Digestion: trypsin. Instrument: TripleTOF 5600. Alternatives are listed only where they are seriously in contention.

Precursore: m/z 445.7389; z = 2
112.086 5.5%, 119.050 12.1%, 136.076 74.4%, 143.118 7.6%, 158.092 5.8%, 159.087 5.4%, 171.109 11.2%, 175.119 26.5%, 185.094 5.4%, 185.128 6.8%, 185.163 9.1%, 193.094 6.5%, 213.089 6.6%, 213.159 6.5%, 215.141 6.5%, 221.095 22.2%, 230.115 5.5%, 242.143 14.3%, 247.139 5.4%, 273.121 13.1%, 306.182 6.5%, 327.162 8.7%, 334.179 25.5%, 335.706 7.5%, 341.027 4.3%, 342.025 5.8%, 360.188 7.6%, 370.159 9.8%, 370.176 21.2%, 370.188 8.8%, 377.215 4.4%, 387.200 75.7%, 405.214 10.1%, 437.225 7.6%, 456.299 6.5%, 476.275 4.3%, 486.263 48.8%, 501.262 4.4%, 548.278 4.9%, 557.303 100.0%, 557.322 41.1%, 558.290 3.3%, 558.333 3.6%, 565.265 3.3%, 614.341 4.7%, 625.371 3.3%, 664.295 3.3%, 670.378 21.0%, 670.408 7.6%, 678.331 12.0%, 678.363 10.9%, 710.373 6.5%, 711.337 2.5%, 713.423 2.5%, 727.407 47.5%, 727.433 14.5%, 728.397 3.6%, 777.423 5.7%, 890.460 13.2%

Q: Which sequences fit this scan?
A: YGIAVPDR (99%)

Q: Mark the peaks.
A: 112.09: imm R-NH3, 136.08: imm Y, 158.09: y1-NH3, 175.12: y1, 185.09: internal-PD-CO, 185.13: internal-IA, 193.09: a2, 213.09: internal-PD, 221.10: b2, 273.12: y2-NH3, 306.18: a3, 334.18: b3, 370.18: y3-NH3, 387.20: y3, 405.21: b4, 437.23: prec-NH3++, 486.26: y4, 557.30: y5, 670.38: y6, 710.37: y7-NH3, 727.41: y7

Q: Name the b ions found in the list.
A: b2, b3 and b4.

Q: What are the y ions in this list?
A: y1, y3, y4, y5, y6 and y7.